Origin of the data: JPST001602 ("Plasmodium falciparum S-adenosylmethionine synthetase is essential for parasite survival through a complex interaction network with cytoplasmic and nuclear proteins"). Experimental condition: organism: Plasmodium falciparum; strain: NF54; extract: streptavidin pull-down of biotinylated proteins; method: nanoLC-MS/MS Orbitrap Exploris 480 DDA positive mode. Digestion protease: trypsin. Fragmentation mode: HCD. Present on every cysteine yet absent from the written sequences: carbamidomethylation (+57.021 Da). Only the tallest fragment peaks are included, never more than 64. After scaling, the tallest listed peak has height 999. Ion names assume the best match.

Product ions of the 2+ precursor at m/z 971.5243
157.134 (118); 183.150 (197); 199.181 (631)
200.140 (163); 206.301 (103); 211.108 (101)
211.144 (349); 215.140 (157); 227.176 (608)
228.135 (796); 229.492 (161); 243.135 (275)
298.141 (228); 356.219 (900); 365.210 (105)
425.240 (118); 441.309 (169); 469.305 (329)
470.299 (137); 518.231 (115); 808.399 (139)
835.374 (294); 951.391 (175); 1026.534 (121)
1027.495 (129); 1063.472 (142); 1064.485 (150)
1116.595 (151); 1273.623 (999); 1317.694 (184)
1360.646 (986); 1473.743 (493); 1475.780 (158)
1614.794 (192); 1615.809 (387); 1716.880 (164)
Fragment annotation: y6 (835.37) | y10 (1273.62) | y11 (1360.65) | y12 (1473.74) | b2 (227.18) | b3 (356.22) | b4 (469.31) | a2 (199.18) | a4 (441.31) | int PI-CO (183.15) | int PI (211.14) | int IE-CO (215.14) | int IE (243.14)
First choice: LIEIISPILDYYGYNR
Confidence: probable, 90%
Alternatives: none in contention
Mods: none | Molecular formula: C92H140N20O26 | Calculated mass: 1941.0248 Da | Precursor error: +4.8 ppm | Matched intensity: 60% | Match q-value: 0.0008 | Order not fixed by the main ion series: P7-D10, Y11-R16